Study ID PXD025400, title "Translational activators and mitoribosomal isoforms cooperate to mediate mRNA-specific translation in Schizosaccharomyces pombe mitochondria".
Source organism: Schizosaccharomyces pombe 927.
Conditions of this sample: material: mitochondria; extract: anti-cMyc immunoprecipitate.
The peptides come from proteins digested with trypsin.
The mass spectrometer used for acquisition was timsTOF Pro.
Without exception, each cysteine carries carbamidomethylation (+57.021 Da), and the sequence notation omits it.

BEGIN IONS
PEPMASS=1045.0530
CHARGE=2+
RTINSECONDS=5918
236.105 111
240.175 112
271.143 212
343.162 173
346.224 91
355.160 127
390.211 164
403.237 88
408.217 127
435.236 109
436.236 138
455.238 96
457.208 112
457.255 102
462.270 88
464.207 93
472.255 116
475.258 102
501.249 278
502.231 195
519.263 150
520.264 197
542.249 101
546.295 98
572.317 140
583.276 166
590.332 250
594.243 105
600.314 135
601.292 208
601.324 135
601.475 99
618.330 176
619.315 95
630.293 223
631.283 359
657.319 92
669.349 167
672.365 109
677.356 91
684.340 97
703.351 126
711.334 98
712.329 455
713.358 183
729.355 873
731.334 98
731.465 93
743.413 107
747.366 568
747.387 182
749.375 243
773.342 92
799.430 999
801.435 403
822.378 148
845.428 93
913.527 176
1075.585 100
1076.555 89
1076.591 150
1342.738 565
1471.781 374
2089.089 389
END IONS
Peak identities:
ion	m/z
y(7)	799.430
y(9)	1075.585
y(12)	1342.738
y(13)	1471.781
b(3)	271.143
b(5)	519.263
b(6)	618.330
b(7)	747.366
b(5)-H2O	501.249
b(5)-NH3	502.231
b(6)-H2O	600.314
b(6)-NH3	601.292
b(7)-H2O	729.355
a(6)	590.332
ID: GNVFTVEPGIYIPDEIGIR
How sure: very likely
Modifications: none
Matched intensity: 41%
Neutral mass: 2088.091 Da
Order not shown by the fragments: G1-V3, F4-T5, P8-I10, Y11-I12, P13-R19